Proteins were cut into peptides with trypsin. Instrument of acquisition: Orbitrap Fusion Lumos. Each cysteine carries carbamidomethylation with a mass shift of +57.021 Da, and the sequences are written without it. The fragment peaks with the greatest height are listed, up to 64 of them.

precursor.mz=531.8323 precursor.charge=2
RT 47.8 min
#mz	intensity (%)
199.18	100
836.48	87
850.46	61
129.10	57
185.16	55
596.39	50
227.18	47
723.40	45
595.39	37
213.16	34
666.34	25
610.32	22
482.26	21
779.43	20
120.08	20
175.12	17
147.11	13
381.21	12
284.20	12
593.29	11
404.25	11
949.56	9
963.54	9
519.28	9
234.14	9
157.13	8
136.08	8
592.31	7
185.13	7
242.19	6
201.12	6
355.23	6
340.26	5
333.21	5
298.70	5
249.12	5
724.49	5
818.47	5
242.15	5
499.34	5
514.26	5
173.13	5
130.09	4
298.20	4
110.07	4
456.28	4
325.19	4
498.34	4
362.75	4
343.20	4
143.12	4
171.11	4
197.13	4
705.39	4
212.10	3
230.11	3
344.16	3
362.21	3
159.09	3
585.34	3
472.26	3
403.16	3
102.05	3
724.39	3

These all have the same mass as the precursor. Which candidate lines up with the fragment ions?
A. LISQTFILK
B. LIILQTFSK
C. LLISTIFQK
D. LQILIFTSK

Best fit: B

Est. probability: 99%
Matched peaks: 120.08: immonium F, 129.10: y1-H2O, 130.09: y1-NH3, 147.11: y1, 199.18: a2, 212.10: QT-H2O internal, 227.18: b2, 230.11: QT internal, 234.14: y2, 242.15: LQ internal, 249.12: TF internal, 325.19: LQT-H2O internal, 340.26: b3, 343.20: LQT internal, 355.23: ILQ internal, 362.21: y6++, 381.21: y3, 456.28: ILQT internal, 482.26: y4, 592.31: y5-H2O, 593.29: y5-NH3, 610.32: y5, 705.39: y6-H2O, 723.40: y6, 818.47: y7-H2O, 836.48: y7, 949.56: y8